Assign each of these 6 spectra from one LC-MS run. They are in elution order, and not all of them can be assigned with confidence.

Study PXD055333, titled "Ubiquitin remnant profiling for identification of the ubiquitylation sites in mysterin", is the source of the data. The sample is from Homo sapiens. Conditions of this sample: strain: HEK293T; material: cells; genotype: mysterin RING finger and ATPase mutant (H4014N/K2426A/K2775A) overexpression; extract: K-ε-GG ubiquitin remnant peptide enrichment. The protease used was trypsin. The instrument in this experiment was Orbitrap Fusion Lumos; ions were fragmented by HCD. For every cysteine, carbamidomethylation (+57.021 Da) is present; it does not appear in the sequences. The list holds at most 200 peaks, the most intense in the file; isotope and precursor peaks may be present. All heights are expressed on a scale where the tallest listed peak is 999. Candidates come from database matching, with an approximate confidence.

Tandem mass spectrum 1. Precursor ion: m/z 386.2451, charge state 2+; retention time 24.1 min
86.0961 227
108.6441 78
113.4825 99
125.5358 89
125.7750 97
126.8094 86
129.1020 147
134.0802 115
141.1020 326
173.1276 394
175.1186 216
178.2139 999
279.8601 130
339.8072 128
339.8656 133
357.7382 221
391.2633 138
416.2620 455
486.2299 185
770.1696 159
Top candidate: unassigned

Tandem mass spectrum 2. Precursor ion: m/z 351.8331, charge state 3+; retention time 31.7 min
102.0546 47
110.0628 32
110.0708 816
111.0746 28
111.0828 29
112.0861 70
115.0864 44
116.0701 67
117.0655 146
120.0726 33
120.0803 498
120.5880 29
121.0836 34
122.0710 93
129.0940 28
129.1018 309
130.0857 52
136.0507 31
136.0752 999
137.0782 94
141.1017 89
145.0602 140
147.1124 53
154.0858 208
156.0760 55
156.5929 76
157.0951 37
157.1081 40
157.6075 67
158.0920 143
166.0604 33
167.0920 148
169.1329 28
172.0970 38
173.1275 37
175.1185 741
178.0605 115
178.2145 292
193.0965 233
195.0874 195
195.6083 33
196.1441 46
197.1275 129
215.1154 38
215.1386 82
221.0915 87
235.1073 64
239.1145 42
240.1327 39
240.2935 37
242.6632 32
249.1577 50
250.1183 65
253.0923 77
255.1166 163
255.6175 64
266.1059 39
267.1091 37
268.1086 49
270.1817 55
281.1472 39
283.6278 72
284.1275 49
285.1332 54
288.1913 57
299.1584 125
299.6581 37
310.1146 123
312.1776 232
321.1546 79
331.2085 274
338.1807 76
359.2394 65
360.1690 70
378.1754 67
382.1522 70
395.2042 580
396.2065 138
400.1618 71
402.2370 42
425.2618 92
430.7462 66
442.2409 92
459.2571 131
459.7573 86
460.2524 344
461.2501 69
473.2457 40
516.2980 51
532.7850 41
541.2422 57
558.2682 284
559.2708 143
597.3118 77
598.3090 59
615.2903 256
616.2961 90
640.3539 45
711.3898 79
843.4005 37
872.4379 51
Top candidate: GHDFHEGVR [very likely]
Modified residues: none; Elemental formula: C45H64N16O14; Precursor mass error: -1.3 ppm
Fragment matches: y1 +R 175.1185, y3 +GV 331.2085, y4 +E 460.2524, y5 +H 597.3118, y5^2+ 299.1584, b2 +GH 195.0874, b3 +D 310.1146, y1-H2O 157.1081, y1-NH3 158.0920, y4-H2O 442.2409, a2 167.0920, internal HDF 400.1618, imm E 102.0546, imm H 110.0708, imm R-NH3 112.0861, imm F 120.0803, imm H iso1 111.0746, imm F iso1 121.0836, y5^2+ iso1 299.6581

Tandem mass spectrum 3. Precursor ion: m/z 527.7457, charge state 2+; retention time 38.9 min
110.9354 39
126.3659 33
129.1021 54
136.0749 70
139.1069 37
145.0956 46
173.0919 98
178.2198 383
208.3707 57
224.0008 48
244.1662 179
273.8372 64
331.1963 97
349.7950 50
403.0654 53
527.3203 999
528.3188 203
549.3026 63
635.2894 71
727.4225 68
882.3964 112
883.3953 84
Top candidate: TASDMVSTSR [toss-up]
Fragment matches: y5 549.3026, y8 +SDM 882.3964, b2 +TA 173.0919, a2 145.0956, y8 iso1 883.3953

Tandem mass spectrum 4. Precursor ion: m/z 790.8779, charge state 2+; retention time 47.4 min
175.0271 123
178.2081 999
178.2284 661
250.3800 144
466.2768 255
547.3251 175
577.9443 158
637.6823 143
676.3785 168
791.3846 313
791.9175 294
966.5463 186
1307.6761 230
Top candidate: GGCPGGEATLSQPPPR [toss-up]
Fragment matches: y4 466.2768, y9 966.5463

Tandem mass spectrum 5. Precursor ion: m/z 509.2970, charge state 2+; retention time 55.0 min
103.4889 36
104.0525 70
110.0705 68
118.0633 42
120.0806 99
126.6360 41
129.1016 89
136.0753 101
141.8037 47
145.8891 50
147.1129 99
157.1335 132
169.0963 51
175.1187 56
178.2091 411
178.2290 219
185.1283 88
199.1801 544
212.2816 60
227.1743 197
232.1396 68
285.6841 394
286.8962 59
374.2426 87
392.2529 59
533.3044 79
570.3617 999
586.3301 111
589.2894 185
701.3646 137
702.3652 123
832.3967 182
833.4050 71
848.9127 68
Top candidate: none found

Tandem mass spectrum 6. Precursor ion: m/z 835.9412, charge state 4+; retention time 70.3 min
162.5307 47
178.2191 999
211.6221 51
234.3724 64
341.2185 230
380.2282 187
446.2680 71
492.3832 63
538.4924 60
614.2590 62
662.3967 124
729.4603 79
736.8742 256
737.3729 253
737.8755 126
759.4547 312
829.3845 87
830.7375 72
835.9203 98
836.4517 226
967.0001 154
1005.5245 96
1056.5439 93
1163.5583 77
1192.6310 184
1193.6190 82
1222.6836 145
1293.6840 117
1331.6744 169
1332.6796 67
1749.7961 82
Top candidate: not identified